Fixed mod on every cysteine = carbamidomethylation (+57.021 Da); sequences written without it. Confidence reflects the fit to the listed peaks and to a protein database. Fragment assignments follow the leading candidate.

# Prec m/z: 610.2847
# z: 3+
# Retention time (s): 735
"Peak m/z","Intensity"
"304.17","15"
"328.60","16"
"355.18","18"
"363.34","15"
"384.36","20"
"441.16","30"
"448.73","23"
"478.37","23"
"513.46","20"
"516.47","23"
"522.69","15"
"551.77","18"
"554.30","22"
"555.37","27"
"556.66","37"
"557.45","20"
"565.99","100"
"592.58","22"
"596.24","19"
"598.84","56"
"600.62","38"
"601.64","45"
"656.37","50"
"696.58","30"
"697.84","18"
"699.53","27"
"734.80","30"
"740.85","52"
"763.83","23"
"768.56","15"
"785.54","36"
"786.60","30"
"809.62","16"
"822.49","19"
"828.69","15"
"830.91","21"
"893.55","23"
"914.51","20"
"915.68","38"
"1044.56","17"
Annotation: 304.17 is y2, 441.16 is y3, 522.69 is y8(2+) or b9(2+), 555.37 is y4, 565.99 is y9(2+), 600.62 is b5, 656.37 is y5, 699.53 is b6, 763.83 is b13(2+), 768.56 is b7-H2O or y6-NH3, 785.54 is y6, 914.51 is y7, 915.68 is b8, 1044.56 is b9
Suggested sequence: ISRDQVSEEETNHER
Reliability: 99%
Molecular formula: C72H117N25O31; Calculated mass: 1827.8347 Da; Error: -1.3 ppm; Explained intensity: 41%; From protein: Elongation factor Ts (tsf, P80700); Position in protein: 192-206

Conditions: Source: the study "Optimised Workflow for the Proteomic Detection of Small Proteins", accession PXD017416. organism=Bacillus subtilis subsp. subtilis str. 168. Sample conditions: strain: 168 trp+; material: cells (intracellular proteins); extract: Arg-C digest; method: LTQ Orbitrap Elite, CID. Spectra were acquired by CID fragmentation. Low-resolution MS/MS; allow 0.5 m/z on fragment masses.